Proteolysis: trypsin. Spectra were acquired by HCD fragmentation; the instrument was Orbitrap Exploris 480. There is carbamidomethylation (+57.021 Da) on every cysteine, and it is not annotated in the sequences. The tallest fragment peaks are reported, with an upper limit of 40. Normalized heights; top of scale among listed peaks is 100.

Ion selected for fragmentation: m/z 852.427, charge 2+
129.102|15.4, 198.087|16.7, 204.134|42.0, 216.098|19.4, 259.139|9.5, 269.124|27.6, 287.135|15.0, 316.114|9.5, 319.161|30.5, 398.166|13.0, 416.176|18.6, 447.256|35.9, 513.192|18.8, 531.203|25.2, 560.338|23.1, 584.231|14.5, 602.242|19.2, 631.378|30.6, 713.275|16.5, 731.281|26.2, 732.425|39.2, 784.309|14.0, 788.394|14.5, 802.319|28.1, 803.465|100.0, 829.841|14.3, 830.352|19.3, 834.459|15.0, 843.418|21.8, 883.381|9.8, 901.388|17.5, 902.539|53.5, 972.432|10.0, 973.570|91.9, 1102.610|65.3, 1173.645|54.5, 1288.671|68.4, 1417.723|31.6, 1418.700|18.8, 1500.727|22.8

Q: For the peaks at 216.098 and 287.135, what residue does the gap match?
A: The match is alanine (A): gap 71.037, residue mass 71.037.

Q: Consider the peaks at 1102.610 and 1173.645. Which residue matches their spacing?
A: Observed difference: 71.035. Matching residue: alanine (A). Residue mass: 71.037.

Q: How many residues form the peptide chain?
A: It contains 18 residues.

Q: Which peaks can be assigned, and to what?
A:
  204.134 y2
  319.161 y3
  447.256 y4
  560.338 y5
  631.378 y6
  732.425 y7
  803.465 y8
  902.539 y9
  973.570 y10
  1102.610 y11
  1173.645 y12
  1288.671 y13
  1417.723 y14
  788.394 y16 2+
  216.098 b3
  287.135 b4
  416.176 b5
  531.203 b6
  602.242 b7
  731.281 b8
  802.319 b9
  901.388 b10
  972.432 b11
  1500.727 b16
  129.102 y1-H2O
  198.087 b3-H2O
  269.124 b4-H2O
  398.166 b5-H2O
  513.192 b6-H2O
  584.231 b7-H2O
  713.275 b8-H2O
  784.309 b9-H2O
  883.381 b10-H2O
  259.139 a4
  843.418 parent-H2O 2+
  316.114 int(AED)

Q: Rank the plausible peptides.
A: AGSAEDAEAVATALKDGK - almost certain, 99%

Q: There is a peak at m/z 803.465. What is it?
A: m/z 803.465 is identified as y8, representing the last 8 residues (ATALKDGK), charge 1+.

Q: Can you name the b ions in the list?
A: b3, b4, b5, b6, b7, b8, b9, b10, b11 and b16.